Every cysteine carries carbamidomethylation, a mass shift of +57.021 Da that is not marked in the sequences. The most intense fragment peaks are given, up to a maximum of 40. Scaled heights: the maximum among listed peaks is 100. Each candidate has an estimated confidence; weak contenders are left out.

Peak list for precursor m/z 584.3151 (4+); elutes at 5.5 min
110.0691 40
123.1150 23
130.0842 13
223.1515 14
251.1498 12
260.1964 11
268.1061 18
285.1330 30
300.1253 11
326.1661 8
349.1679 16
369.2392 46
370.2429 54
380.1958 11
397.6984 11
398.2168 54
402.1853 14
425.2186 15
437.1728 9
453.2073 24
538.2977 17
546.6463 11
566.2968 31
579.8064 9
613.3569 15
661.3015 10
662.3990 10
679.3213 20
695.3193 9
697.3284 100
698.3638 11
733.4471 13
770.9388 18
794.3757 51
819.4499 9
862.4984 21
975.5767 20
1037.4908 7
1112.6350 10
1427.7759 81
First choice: IFHPSDPLSDLHLEATTSLLK
Match confidence: firm
Runners-up: -
Mods: none
Explained intensity: 67%
Bonds covered: 11 of 20
Precursor neutral mass: 2333.231 Da
Explained peaks:
- 110.07: imm H
- 130.08: y(1)-NH3
- 251.15: internal LH
- 260.20: y(2)
- 285.13: internal FH
- 349.17: b(6)^2
- 380.20: internal HLE
- 397.70: b(7)^2
- 398.22: b(3)
- 453.21: internal SDLH
- 546.65: y(15)^3
- 579.81: parent-H2O^4
- 613.36: y(11)^2
- 662.40: y(6)
- 679.32: b(6)-H2O
- 697.33: b(6)
- 733.45: y(7)
- 770.94: y(14)^2
- 794.38: b(7)
- 819.45: y(15)^2
- 862.50: y(8)
- 975.58: y(9)
- 1112.64: y(10)
- 1427.78: y(13)

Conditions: The sample was prepared from Arabidopsis thaliana. Sample conditions: material: seedlings, GFP immunoprecipitate; extract: anti-GFP co-immunoprecipitation. Enzyme used for proteolysis: trypsin. The spectra were recorded on TripleTOF 5600.